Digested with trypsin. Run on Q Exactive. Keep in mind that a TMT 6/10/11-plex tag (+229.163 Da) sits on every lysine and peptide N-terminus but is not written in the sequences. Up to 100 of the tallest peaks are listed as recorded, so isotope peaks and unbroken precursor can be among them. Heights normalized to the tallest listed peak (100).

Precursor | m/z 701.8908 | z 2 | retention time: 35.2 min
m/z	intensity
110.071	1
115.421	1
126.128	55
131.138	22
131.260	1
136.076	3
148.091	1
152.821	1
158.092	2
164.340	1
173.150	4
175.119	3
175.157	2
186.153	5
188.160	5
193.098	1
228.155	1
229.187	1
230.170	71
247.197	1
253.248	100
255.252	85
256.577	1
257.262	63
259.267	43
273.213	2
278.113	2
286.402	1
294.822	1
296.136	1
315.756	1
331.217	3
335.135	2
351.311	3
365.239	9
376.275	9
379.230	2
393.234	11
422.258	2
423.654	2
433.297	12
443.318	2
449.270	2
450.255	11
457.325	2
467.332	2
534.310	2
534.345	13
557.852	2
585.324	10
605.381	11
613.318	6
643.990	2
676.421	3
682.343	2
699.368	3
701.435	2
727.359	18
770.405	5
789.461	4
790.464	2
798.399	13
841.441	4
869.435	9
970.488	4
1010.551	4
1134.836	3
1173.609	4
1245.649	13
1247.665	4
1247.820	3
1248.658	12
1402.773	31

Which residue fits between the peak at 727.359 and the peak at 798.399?
Taking the difference yields 71.040, in agreement with alanine (A), residue mass 71.037.

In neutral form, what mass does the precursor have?
Subtract 1.00728 from the m/z and multiply the result by 2: 1401.767 Da.

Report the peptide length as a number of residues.
9 residues in total.

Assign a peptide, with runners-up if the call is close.
YGYNAATGK (0.99)

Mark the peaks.
126.13 reporter | 131.14 reporter | 136.08 Y immonium | 230.17 cleaved tag | 335.14 internal GYN | 365.24 a1 | 376.28 y1 | 393.23 b1 | 422.26 a2 | 433.30 y2 | 450.26 b2 | 534.35 y3 | 585.32 a3 | 605.38 y4 | 613.32 b3 | 676.42 y5 | 699.37 a4 | 727.36 b4 | 770.41 a5 | 798.40 b5 | 841.44 a6 | 869.44 b6 | 970.49 b7 | 1010.55 y8 | 1402.77 prec

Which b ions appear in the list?
b1, b2, b3, b4, b5, b6 and b7.

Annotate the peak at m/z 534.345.
The signal at m/z 534.345 corresponds to y3, namely the last 3 residues (TGK), charge 1+.